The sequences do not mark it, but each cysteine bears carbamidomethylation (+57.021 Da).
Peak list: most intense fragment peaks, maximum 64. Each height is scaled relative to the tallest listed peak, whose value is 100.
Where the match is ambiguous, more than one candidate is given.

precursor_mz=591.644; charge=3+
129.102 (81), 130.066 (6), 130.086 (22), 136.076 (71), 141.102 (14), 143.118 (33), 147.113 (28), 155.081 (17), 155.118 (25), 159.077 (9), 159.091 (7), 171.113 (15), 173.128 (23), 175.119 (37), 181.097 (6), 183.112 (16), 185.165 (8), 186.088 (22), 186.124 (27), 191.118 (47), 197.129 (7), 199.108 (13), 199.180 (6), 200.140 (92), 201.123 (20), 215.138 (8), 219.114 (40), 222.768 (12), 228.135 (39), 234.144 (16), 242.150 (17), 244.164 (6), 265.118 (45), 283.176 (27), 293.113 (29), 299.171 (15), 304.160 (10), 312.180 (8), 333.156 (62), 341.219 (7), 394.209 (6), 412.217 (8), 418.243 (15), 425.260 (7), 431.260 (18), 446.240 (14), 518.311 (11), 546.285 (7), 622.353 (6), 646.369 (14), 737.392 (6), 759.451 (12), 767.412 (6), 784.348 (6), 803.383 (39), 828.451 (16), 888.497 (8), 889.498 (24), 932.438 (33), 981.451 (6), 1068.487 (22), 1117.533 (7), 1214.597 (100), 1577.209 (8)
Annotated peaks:
y1-H2O: 129.10
y1-NH3: 130.09
y1: 147.11
int AGG: 186.09
a2: 191.12
b2: 219.11
int PGK: 283.18
int ANL: 299.17
b3: 333.16
int NLI: 341.22
int PGKE: 412.22
a4: 418.24
y5: 431.26
b4: 446.24
y6: 546.29
y9: 803.38
y10: 932.44
y12: 1117.53
y13: 1214.60
Candidate sequences: {"FANLIPGKEGAEDAGGVK": 0.99}
Calculated monoisotopic mass: 1771.9105 Da
Explained intensity: 43%
Cleavages seen: 10 of 17
Order taken from the database: F1-A2, G7-K8, G10-E12, A14-V17

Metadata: Source organism: Verticillium dahliae JR2. Mycelium grown 5 days in potato dextrose medium; protein extraction, GFP-Trap agarose pull-down, chloroform-methanol extraction, trypsin digest with RapiGest, StageTip cleanup; nanoLC-MS/MS on Q Exactive HF (HCD), MaxQuant/Perseus label-free analysis. Recorded for this sample: strain: JR2; material: mycelium; medium: potato dextrose medium; time: 5 days growth; extract: GFP-Trap pull-down eluate. Protease for the digest: trypsin. Spectra were acquired on Q Exactive HF. Fragment m/z values are singly charged equivalents where a charge could be assigned, and as recorded otherwise.